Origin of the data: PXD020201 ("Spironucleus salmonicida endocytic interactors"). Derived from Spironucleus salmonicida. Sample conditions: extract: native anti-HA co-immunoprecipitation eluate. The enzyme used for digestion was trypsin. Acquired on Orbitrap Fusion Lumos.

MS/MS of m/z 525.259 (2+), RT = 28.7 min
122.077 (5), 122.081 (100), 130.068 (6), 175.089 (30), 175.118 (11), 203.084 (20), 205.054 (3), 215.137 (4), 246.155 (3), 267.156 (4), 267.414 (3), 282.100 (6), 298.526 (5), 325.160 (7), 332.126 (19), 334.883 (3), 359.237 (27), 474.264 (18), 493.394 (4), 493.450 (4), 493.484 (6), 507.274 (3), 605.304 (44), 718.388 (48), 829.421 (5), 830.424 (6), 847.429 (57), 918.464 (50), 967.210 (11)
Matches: {"MAELMDLAR": "secure"}
PTMs: none | Molecular formula: C43H76N12O14S2 | Theoretical neutral mass: 1048.5045 Da | Intensity explained: 65% | Cleavages seen: 8 of 8 | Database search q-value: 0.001 | Protein: Flagellar outer dynein arm-docking complex protein (SS50377_19062, V6LAU6) | Residues whose order the peaks leave open: none
Identified fragments: 847.429 (y7), 918.464 (y8), 718.388 (y6), 605.304 (y5), 175.089 (a2), 359.237 (y3), 203.084 (b2), 332.126 (b3), 474.264 (y4), 175.118 (y1), 829.421 (y7-H2O), 246.155 (y2)